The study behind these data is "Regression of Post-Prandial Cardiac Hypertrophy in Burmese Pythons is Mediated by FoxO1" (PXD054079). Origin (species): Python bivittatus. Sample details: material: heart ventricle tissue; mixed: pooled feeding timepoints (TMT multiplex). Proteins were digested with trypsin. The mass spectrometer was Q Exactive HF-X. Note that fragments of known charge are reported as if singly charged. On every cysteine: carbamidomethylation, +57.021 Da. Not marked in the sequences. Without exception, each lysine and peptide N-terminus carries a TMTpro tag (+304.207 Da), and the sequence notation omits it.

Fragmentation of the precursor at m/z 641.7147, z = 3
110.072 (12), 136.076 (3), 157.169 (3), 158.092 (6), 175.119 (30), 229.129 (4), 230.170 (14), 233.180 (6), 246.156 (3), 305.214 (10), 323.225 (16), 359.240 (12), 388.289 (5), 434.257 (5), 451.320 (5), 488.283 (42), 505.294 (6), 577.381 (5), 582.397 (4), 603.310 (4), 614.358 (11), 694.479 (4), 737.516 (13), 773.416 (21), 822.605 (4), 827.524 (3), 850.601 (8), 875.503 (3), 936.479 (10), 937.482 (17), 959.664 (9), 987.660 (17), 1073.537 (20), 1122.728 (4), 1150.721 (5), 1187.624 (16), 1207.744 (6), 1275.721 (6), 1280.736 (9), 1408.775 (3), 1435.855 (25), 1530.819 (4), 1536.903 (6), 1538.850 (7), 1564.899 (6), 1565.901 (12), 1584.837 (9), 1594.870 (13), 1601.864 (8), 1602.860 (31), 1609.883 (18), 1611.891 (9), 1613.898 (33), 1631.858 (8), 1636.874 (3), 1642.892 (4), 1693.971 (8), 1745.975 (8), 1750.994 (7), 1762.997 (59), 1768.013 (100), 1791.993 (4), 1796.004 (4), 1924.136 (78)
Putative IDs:
1. KLHYGLDEIAR: 0.99
Modified residues: only the fixed ones
Elemental formula: C75[13C]14H145N19[15N]4O23
Calculated monoisotopic mass: 1922.1235 Da
Source protein: Dihydrolipoamide acetyltransferase component of pyruvate dehydrogenase complex (DBT, A0A9F2MVG4)
Species: Python bivittatus
Labelled peaks: 175.119 y1, 246.156 y2, 359.240 y3, 488.283 y4, 603.310 y5, 773.416 y7, 936.479 y8, 1073.537 y9, 737.516 b1, 850.601 b2, 987.660 b3, 1150.721 b4, 1207.744 b5, 1435.855 b7, 1564.899 b8, 158.092 y1-NH3, 229.129 y2-NH3, 822.605 a2, 959.664 a3, 1122.728 a4, 1536.903 a8, 110.072 imm H, 136.076 imm Y, 305.214 whole tag